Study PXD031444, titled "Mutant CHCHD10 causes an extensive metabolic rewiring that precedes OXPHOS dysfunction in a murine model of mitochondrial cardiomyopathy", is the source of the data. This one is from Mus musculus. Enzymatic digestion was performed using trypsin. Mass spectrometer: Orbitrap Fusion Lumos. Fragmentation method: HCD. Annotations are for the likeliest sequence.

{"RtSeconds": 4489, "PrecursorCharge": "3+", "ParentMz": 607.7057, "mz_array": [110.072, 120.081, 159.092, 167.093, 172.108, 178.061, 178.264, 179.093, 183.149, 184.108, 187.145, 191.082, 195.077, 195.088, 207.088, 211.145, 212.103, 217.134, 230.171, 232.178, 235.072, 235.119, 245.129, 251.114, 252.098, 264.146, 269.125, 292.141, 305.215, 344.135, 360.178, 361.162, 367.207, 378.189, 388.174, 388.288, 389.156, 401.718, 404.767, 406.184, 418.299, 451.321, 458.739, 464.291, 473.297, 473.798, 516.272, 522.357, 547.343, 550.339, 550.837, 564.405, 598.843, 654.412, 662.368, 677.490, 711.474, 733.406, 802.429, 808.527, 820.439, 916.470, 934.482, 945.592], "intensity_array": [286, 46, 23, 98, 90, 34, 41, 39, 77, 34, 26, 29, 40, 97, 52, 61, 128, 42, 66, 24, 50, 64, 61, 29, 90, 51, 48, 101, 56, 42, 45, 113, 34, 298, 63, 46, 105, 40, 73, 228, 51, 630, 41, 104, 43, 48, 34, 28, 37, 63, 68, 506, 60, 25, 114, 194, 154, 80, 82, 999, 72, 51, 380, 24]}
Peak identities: {"y1": 451.321, "y2": 564.405, "y3": 677.490, "b1": 418.299, "b2": 547.343, "b3": 662.368, "b4": 733.406, "b5": 820.439, "b6": 934.482, "b5-H2O": 802.429, "b6-H2O": 916.470, "cleaved tag": 305.215}
Ranked matches:
  [+304.2071]-IEDASNPLLLK[+304.2071] [99%]
Formula: C70[13C]14H143N15[15N]4O24
Calculated mass: 1820.0904 Da
Matched intensity: 33%
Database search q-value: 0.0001
Precursor neutral mass: 1820.095 Da
Order not fixed by the main ion series: P7-L8